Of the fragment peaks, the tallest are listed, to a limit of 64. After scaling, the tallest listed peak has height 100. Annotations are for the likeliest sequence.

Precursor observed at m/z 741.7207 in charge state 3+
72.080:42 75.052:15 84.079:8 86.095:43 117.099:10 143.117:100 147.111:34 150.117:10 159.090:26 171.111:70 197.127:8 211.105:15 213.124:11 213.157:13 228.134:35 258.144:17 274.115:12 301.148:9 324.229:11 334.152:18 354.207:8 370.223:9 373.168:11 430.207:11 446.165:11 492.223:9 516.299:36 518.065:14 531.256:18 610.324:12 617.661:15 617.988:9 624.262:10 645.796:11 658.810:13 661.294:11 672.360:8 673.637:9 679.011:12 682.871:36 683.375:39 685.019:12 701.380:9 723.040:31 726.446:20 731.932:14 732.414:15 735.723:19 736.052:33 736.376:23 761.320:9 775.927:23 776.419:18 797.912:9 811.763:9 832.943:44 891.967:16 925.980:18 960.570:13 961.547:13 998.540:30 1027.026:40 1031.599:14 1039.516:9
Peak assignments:
V immonium	72.08
K-NH3 immonium	84.08
L/I immonium	86.10
a_2+	143.12
y_1+	147.11
W immonium	159.09
b_2+	171.11
b_3+	258.14
NSV internal	301.15
FW internal	334.15
b_4+	373.17
y_11++	516.30
y_13++	682.87
y_13++ isotope	683.38
y_8+	726.45
y_14++	732.41
p-H2O+++	735.72
p-NH3+++	736.05
y_15++	775.93
y_16++	832.94
y_17++	925.98
y_10+	960.57
y_19++	1027.03
y_11+	1031.60
Sequence: GISDWNSVFWAPHPGGAAIIK, very strong
PTMs: none | Formula: C105H151N27O27 | Precursor mass error: +5.8 ppm | Matched intensity: 58% | Bond coverage: 11 of 20 | Precursor neutral mass: 2222.140 Da

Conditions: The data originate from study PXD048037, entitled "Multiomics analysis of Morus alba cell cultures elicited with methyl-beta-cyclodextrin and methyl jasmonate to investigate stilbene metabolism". The sample is from Morus alba. Enzymatic digestion was performed using trypsin. The peptide ions were fragmented by CID; the mass spectrometer was 6550 iFunnel Q-TOF LC/MS.